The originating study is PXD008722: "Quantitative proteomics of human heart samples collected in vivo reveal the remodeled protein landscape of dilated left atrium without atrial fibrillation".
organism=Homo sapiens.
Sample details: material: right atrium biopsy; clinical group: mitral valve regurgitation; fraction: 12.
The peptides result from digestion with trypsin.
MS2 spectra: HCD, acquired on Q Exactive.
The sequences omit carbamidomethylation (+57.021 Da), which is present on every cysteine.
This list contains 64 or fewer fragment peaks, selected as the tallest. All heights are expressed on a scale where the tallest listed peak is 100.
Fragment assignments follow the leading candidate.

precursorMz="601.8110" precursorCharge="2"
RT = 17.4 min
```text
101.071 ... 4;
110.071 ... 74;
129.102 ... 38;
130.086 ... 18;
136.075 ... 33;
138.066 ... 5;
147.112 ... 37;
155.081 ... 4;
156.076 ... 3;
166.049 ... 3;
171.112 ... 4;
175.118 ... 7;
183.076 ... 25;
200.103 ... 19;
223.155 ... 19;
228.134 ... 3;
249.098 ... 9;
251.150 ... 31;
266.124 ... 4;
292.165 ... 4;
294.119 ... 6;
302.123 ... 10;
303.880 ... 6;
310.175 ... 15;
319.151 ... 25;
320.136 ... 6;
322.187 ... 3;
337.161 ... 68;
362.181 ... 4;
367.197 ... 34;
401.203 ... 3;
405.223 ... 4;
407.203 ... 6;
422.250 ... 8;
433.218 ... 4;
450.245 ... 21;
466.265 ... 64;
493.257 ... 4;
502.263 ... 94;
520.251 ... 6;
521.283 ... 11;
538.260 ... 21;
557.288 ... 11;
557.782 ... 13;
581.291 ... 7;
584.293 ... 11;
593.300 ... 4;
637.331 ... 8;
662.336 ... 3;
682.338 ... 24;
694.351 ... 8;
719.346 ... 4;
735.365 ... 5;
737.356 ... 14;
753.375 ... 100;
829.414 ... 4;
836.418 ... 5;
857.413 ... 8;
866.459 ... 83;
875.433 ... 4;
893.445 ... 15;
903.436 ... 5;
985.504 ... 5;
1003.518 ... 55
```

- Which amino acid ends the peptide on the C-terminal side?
  K, lysine.

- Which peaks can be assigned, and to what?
  y1 = 147.112; y2 = 310.175; y3 = 367.197; y4 = 466.265; y5 = 581.291; y6 = 682.338; y7 = 753.375; y8 = 866.459; y9 = 1003.518; y9++ = 502.263; b2 = 200.103; b3 = 337.161; b4 = 450.245; b5 = 521.283; b7 = 737.356; b8 = 836.418; b9 = 893.445; y1-H2O = 129.102; y1-NH3 = 130.086; y2-H2O = 292.165; y7-H2O = 735.365; y9-H2O = 985.504; y9-H2O++ = 493.257; y10-H2O++ = 557.288; y10-NH3++ = 557.782; b2-NH3 = 183.076; b3-H2O = 319.151; b3-NH3 = 320.136; b4-NH3 = 433.218; b7-H2O = 719.346; b9-H2O = 875.433; a4 = 422.250; p-NH3++ = 593.300; int(HL-CO) = 223.155; int(HL) = 251.150; int(QH) = 266.124; int(HLA) = 322.187; int(LATD) = 401.203; imm(Q) = 101.071; imm(H) = 110.071; imm(Y) = 136.075

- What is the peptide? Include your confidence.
  AQHLATDVGYK
How sure: secure, 99%

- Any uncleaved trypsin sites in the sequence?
  No site was missed.

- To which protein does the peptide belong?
  Nebulin-related-anchoring protein (NRAP, Q86VF7), residues 886 to 896.

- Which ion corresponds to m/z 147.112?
  m/z 147.112: y1, the last residue (K), charge 1+.

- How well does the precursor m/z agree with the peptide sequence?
  The theoretical value, m/z 601.8118, yields a relative error of -1.4 ppm.